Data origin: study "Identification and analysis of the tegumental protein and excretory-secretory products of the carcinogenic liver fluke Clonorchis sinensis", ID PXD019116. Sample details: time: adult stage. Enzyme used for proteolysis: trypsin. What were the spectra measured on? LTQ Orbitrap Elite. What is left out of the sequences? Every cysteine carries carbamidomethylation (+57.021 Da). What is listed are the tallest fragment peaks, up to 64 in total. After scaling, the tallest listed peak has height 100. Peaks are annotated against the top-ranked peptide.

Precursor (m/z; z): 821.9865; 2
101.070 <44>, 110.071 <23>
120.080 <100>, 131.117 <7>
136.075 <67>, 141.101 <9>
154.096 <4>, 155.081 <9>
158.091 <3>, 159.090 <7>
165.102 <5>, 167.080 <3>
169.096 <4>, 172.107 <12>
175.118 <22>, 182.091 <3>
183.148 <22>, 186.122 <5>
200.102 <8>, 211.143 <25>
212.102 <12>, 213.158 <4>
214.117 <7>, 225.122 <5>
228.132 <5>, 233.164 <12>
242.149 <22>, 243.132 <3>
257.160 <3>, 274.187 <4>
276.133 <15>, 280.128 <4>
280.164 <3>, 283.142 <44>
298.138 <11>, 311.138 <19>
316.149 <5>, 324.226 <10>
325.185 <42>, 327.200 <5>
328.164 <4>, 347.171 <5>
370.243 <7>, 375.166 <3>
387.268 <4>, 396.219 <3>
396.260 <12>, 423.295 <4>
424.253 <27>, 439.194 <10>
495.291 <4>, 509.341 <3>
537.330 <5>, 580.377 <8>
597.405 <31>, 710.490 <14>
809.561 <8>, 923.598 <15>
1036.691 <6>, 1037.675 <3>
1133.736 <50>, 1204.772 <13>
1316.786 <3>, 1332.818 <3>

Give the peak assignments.
y1 +R at 175.118, y2 +V at 274.187, y3 +L at 387.268, y5 +PI at 597.405, y6 +I at 710.490, y7 +V at 809.561, y8 +N at 923.598, y9 +L at 1036.691, y10 +P at 1133.736, y11 +A at 1204.772, y12 +Q at 1332.818, b2 +YF at 311.138, b3 +Q at 439.194, y1-NH3 at 158.091, y2-NH3 at 257.160, y3-NH3 at 370.243, y5-NH3 at 580.377, a2 at 283.142, internal AP-CO at 141.101, internal AP at 169.096, internal QA-CO at 172.107, internal PL-CO at 183.148, internal NV-CO at 186.122, internal QA at 200.102, internal PL at 211.143, internal VI at 213.158, internal NV at 214.117, internal LN at 228.132, internal FQ at 276.133, internal IPI at 324.226, internal PLN at 325.185, internal LNV at 327.200, internal FQA at 347.171, internal APLN at 396.219, internal VIPI at 423.295, internal PLNV at 424.253, immonium Q at 101.070, immonium F at 120.080, immonium Y at 136.075

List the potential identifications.
YFQAPLNVIPILVR (confident, 99%)

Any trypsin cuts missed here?
It has none.

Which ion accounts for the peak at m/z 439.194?
The identity of the m/z 439.194 peak is b3: the first 3 residues (YFQ), charge 1+.

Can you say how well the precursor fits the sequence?
The calculated m/z comes out at 821.9876, for an error of -1.3 ppm.